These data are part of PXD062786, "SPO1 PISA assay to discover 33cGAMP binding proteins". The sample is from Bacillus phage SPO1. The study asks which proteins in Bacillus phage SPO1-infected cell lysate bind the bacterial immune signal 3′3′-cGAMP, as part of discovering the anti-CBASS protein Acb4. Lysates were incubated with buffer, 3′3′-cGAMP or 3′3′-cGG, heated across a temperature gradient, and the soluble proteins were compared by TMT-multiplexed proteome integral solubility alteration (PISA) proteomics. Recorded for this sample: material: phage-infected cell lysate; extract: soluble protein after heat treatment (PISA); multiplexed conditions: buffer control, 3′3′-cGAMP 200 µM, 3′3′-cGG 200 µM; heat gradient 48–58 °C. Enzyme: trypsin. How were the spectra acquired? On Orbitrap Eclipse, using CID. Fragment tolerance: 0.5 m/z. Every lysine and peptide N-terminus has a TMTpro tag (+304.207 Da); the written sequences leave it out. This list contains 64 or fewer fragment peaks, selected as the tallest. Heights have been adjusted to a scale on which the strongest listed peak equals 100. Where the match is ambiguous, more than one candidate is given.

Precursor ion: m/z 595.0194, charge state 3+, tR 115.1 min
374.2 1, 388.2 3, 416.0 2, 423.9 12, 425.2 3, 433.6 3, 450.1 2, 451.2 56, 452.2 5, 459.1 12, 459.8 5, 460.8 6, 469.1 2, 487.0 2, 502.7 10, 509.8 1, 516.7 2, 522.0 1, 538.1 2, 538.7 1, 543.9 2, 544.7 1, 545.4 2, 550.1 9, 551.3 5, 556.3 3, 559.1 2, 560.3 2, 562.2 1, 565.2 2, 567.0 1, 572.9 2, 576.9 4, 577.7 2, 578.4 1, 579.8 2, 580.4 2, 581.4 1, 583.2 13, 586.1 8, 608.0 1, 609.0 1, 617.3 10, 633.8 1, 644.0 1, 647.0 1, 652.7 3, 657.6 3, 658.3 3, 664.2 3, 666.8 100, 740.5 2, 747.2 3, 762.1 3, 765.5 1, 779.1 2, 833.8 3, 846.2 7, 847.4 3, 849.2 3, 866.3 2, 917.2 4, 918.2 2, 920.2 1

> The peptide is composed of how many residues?
Peptide length = 11 residues.

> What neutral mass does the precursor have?
Using (m/z − 1.00728) × 3, the mass is 1782.036 Da.

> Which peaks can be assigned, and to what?
ion	m/z
y1 +K	451.2
y2 +V	550.1
y3 +N	664.2
y5(2+) +SD	433.6
y6(2+) +A	469.1
b4	747.2
b5 +V	846.2
b5(2+)	423.9
b6 +A	917.2
b6(2+)	459.1
b7(2+) +S	502.7
b9(2+) +DN	617.3
b10(2+) +V	666.8
y1 isotope	452.2
b6 isotope	918.2

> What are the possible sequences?
  VETLVASDNVK, 99%

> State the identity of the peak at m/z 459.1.
You are looking at b6(2+) at m/z 459.1, which corresponds to the first 6 residues (VETLVA), charge 2+.

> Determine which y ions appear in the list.
y1, y2, y3, y5 and y6.